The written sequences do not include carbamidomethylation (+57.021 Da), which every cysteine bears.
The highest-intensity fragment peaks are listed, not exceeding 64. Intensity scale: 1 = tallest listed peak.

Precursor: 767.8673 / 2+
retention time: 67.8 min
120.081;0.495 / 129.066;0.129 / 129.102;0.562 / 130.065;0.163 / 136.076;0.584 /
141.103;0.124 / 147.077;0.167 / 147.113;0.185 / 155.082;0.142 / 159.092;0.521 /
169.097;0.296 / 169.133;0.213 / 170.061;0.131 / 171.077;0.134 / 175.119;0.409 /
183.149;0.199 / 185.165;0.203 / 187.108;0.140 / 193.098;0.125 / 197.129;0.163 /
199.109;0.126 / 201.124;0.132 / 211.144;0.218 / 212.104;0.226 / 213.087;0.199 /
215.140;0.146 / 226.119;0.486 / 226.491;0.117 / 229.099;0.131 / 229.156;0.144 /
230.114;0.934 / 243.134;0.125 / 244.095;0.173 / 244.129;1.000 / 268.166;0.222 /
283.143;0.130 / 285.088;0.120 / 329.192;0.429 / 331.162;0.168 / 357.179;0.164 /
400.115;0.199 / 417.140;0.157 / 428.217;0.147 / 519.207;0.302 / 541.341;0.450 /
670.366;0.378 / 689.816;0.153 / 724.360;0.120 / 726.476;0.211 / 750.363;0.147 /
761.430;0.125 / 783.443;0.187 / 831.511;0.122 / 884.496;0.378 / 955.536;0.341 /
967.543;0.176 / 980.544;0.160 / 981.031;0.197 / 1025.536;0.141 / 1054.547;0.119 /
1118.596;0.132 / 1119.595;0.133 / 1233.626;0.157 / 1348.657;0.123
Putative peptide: WDDYATINNLPGR, confident, 99%
Modifications: none
Chemical formula: C68H99N19O22
Calculated mass: 1533.7212 Da
Explained intensity: 27%
Bonds covered: 9 of 12
Precursor neutral mass: 1533.720 Da
Order not shown by the fragments: N8-L10, P11-G12
Peak annotations:
ion	m/z
Y immonium	136.076
W immonium	159.092
y1	175.119
int LPG	268.166
y3	329.192
b3	417.140
y6	670.366
y7	783.443
y8	884.496
y9	955.536
y10	1118.596
y10 iso1	1119.595
y11	1233.626
y12	1348.657

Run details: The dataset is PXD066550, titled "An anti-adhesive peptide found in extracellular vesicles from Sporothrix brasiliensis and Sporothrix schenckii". Sample species: Sporothrix sp. Proteins were proteolysed with trypsin. MS instrument: Orbitrap Exploris 480 | fragmentation: HCD.